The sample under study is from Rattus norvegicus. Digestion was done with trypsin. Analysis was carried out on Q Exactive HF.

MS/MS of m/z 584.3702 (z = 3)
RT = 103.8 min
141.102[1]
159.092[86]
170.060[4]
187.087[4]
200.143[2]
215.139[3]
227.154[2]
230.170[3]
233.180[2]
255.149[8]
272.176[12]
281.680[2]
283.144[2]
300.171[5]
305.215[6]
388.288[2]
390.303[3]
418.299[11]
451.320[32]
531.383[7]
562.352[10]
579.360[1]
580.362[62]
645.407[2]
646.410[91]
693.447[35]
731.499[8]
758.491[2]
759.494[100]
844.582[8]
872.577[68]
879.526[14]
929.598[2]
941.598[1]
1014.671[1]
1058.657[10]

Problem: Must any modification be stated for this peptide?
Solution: Yes, this peptide carries a TMTpro tag on the N-terminus and a TMTpro tag on K9.

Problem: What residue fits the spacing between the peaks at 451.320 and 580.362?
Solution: The peaks are 129.042 apart, matching glutamate (E) with residue mass 129.043.

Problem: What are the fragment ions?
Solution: y1 = 451.320, y2 = 580.362, y3 = 693.447, y4 = 879.526, b1 = 418.299, b2 = 531.383, b3 = 646.410, b4 = 759.494, b5 = 872.577, b6 = 1058.657, y2-H2O = 562.352, y2-H2O++ = 281.680, a1 = 390.303, a4 = 731.499, a5 = 844.582, int IW-CO = 272.176, int IW = 300.171, Imm-W = 159.092, intact tag = 305.215

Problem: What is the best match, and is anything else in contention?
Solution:
1) (tmtpro)-LLDLIWLEK(tmtpro) | confident

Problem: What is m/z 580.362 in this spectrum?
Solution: The identity of the m/z 580.362 peak is y2: the last 2 residues (EK), charge 1+.

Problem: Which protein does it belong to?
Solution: NADH-ubiquinone oxidoreductase chain 5 (Mt-nd5, P11661), residues 551 to 559; the same sequence is also encoded elsewhere (other genes: 1).

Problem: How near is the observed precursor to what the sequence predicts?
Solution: Expected m/z 584.3703; deviation -0.1 ppm.

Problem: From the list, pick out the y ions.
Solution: y1, y2, y3 and y4.